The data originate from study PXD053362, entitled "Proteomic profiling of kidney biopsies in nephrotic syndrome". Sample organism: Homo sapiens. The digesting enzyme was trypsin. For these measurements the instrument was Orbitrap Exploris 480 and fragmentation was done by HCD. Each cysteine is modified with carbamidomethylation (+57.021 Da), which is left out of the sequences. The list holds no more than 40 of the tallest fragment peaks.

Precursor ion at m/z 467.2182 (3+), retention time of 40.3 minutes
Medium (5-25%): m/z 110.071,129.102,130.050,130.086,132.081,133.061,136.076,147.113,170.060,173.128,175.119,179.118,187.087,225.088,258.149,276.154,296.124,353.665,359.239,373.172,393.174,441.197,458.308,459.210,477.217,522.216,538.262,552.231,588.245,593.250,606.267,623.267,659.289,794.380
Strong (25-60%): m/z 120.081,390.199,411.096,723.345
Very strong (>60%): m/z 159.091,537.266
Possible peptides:
- K(+162.05)DAEAWFNEK [good, 90%]
Elemental formula: C62H90N14O23
Theoretical neutral mass: 1398.6303 Da
Backbone bonds with an ion: 7 of 9
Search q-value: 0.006
Observed mass: 1398.633 Da
Order not fixed by the main ion series: K1-A3
Ion assignments:
120.081	Imm-F
129.102	y1-H2O
130.086	y1-NH3
147.113	y1
159.091	Imm-W
187.087	y3-NH3(2+)
258.149	y2-H2O
276.154	y2
353.665	y5-NH3(2+)
373.172	y3-NH3
390.199	y3
459.210	b3-H2O
477.217	b3
537.266	y4
588.245	b4-H2O
606.267	b4
659.289	b5-H2O
723.345	y5
794.380	y6